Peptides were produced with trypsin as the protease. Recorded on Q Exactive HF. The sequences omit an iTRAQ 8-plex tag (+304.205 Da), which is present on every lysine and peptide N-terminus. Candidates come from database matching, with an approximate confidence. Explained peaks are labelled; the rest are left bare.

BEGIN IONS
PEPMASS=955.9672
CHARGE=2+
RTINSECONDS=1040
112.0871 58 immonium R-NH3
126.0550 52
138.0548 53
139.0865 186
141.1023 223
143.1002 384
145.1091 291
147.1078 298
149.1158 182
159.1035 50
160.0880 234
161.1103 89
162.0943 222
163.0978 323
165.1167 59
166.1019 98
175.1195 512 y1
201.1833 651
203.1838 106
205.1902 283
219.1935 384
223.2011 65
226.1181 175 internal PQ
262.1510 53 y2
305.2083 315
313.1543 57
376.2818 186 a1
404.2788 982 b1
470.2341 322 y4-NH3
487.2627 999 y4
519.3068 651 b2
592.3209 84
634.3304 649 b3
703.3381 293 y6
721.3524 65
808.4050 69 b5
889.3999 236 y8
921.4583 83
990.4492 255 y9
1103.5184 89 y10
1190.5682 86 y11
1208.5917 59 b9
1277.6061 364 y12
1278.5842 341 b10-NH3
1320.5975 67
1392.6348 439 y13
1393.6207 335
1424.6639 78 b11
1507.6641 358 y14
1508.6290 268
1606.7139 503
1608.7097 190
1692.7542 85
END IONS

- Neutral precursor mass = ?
  First m/z − 1.00728, then × 2: 1909.920 Da.

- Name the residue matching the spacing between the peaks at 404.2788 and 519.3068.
  A difference of 115.0280 is observed; it matches aspartate (D), residue mass 115.0269.

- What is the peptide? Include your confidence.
  * VDN(+0.98)SSLTGESEPQSR	secure, 99%

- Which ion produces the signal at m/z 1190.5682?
  For m/z 1190.5682, the assignment is y11: the last 11 residues (SLTGESEPQSR), charge 1+.

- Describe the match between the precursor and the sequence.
  Expected m/z 955.9659; deviation +1.4 ppm.